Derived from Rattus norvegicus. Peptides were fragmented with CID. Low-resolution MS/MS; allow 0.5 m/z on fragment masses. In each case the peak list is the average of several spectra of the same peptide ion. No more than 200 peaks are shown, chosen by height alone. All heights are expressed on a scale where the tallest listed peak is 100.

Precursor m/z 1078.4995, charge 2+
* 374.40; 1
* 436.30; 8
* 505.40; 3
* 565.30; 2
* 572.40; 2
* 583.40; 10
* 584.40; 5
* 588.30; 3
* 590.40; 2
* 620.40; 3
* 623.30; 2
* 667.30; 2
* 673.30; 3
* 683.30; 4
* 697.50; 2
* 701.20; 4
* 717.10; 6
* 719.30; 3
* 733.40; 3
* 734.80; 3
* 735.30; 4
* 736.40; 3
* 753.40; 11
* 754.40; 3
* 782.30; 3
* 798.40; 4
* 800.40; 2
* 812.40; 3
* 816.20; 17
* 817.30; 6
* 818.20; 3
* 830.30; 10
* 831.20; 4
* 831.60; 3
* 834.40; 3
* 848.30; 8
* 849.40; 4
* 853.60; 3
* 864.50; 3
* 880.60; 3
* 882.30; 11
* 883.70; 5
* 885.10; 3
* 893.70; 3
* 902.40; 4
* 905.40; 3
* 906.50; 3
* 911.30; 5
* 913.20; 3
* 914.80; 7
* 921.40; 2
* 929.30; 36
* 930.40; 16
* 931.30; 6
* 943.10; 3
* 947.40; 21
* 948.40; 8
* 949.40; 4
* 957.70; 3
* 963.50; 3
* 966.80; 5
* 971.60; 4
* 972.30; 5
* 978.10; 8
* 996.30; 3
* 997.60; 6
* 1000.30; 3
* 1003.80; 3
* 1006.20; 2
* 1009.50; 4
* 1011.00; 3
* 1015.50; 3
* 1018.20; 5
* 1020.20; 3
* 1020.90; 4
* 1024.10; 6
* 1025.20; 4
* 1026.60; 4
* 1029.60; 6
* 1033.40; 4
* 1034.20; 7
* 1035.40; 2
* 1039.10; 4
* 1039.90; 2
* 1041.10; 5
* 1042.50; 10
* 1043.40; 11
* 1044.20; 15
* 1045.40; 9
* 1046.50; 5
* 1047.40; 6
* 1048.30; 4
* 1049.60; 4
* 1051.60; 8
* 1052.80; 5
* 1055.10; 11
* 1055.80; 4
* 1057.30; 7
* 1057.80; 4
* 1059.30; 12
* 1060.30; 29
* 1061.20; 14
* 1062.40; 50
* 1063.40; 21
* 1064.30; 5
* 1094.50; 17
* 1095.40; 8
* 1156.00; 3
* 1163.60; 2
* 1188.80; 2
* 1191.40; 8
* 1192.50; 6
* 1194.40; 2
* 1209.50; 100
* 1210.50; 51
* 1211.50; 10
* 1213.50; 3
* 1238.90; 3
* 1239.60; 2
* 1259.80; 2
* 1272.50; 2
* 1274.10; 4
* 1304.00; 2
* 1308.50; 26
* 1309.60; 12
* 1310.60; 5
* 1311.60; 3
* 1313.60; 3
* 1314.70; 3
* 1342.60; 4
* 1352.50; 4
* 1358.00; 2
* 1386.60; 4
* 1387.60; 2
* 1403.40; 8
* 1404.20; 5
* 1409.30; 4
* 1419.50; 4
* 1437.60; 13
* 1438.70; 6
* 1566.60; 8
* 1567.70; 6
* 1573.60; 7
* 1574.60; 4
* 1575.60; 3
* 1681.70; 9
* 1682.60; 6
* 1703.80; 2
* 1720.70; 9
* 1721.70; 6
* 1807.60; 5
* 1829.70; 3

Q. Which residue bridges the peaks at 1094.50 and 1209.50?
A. Peak-to-peak difference 115.00; matches aspartate (D), residue mass 115.03.

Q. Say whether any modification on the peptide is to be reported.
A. None to report.

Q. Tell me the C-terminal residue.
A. K (lysine).

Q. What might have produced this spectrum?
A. LTIFDEEVDPDEGLFSSDK
How sure: high

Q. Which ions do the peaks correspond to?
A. y4 at 436.30, y5 at 583.40, y7 at 753.40, y8 at 882.30, y10 at 1094.50, y11 at 1209.50, y12 at 1308.50, y13 at 1437.60, y14 at 1566.60, y15 at 1681.70, b5 at 590.40, b6 at 719.30, b7 at 848.30, b8 at 947.40, b9 at 1062.40, b14 at 1573.60, b15 at 1720.70, y7-H2O at 735.30, b7-H2O at 830.30, b8-H2O at 929.30, y5 isotope at 584.40, y7 isotope at 754.40, b7-H2O isotope at 831.20, b7 isotope at 849.40, b8-H2O isotope at 930.40, b8 isotope at 948.40, b9 isotope at 1063.40, y10 isotope at 1095.40, y11 isotope at 1210.50, y12 isotope at 1309.60, y13 isotope at 1438.70, y14 isotope at 1567.70, b14 isotope at 1574.60, y15 isotope at 1682.60, b15 isotope at 1721.70

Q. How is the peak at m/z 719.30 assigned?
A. The signal at m/z 719.30 corresponds to b6, namely the first 6 residues (LTIFDE), charge 1+.

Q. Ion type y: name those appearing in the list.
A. y4, y5, y7, y8, y10, y11, y12, y13, y14 and y15.

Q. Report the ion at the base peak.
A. For m/z 1209.50, the assignment is y11: the last 11 residues (DPDEGLFSSDK), charge 1+.